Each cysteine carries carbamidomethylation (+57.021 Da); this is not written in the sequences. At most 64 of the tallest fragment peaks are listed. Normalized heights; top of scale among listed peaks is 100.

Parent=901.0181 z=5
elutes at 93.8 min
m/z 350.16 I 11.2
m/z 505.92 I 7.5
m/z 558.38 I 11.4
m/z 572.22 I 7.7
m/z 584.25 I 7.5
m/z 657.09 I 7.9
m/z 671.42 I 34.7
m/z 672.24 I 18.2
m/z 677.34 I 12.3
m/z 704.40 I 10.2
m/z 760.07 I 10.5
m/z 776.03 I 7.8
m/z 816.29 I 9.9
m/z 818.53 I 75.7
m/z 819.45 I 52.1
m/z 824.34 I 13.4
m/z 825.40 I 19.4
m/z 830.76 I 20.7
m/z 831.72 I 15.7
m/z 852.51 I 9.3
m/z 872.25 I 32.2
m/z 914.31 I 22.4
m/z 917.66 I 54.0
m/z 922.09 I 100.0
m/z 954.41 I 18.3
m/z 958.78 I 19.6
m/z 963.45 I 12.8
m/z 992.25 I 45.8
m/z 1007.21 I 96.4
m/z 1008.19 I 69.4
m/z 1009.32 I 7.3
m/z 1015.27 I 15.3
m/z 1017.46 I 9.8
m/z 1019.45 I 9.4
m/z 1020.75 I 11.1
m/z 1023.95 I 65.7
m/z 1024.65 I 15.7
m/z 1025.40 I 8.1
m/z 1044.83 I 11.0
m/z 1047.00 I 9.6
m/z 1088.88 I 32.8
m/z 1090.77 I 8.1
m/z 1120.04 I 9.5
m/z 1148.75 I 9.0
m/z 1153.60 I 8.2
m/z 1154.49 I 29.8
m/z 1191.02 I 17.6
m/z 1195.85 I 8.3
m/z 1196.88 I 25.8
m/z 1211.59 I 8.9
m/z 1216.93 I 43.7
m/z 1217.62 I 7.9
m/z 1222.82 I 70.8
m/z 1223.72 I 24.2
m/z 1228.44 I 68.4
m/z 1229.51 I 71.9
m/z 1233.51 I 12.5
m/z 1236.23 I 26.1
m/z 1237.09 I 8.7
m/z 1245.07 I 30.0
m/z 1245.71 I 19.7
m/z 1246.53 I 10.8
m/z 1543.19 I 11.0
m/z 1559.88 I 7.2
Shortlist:
- RDTANLFPQTSLTLHMWPDTEGTFNVECLTTDHYTGGM[Oxidation]K [very likely, 95%]
Chemical formula: C195H294N52O65S3
Precursor mass error: +1.8 ppm
Intensity explained: 40%
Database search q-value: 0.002
Protein match: Ceruloplasmin (CP, P00450)
Location: 672-710
Observed mass: 4500.054 Da
Order not shown by the fragments: R1-N5, P8-T13, L14-M16, D19-T20, G22-T23, F24-V26, E27-T30, T31-K39
Explained peaks:
- b5, 558.38
- b6, 671.42
- b20+++, 776.03
- b7, 818.53
- y22+++, 830.76
- b23+++, 872.25
- b16++, 914.31
- b26+++, 992.25
- b17++, 1007.21
- y26+++, 1019.45
- y18++, 1023.95
- y9, 1025.40
- y19++, 1088.88
- y29+++ or b29-H2O+++, 1120.04
- y30+++ or b30-H2O+++, 1153.60
- y21++, 1196.88
- b21++, 1228.44
- y22-H2O++, 1236.23
- y22++, 1245.07

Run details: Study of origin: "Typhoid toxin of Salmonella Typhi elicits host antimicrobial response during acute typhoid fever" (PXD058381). This one is from Homo sapiens. Sample conditions: material: blood plasma, immunodepleted of 14 abundant proteins. Protein cleavage by trypsin. The mass spectrometer used was LTQ Orbitrap Elite, with CID as the fragmentation method. The fragment scans are low resolution (about ±0.5 m/z).